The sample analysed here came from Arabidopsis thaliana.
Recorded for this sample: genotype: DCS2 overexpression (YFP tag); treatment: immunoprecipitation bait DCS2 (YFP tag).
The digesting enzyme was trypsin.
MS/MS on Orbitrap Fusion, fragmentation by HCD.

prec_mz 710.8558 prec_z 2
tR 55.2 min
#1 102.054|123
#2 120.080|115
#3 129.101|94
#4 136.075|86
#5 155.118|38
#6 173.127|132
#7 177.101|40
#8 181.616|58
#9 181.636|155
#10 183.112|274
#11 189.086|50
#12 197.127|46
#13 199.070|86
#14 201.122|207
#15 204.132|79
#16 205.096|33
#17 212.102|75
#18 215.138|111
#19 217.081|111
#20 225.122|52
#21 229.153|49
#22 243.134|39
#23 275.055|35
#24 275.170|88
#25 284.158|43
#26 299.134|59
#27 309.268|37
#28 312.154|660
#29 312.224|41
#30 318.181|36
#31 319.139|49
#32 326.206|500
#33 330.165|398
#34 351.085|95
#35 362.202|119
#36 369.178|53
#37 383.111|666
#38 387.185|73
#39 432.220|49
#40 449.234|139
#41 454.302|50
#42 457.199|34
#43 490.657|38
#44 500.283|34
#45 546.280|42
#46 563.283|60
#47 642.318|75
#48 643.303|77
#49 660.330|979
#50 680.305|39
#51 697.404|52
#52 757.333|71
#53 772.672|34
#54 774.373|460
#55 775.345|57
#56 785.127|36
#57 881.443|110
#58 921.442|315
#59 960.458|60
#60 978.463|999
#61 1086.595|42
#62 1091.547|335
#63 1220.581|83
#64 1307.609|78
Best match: LSELGFNPNSSAGK (prob. 99%)
PTMs: none
Elemental formula: C61H97N17O22
Calculated monoisotopic mass: 1419.6994 Da
Intensity explained: 74%
Measured neutral mass: 1419.697 Da
Peak annotations: 102.054 -> immonium E; 120.080 -> immonium F; 129.101 -> y1-18; 173.127 -> a2; 177.101 -> int(GF-28); 183.112 -> b2-18; 189.086 -> int(SE-28); 199.070 -> int(SE-18); 201.122 -> b2; 204.132 -> y2; 205.096 -> int(GF); 212.102 -> int(NP); 215.138 -> int(EL-28); 217.081 -> int(SE); 225.122 -> int(EL-18); 243.134 -> int(EL); 275.170 -> y3; 299.134 -> int(PNS); 312.154 -> b3-18; 318.181 -> int(LGF); 319.139 -> int(GFN); 330.165 -> b3; 362.202 -> y4; 387.185 -> int(SELG); 432.220 -> int(LGFN); 449.234 -> y5; 457.199 -> int(PNSSA); 546.280 -> y11^2; 563.283 -> y6; 642.318 -> y7-18; 643.303 -> y7-17; 660.330 -> y7; 757.333 -> y8-17; 774.373 -> y8; 921.442 -> y9; 960.458 -> y10-18; 978.463 -> y10; 1091.547 -> y11; 1220.581 -> y12; 1307.609 -> y13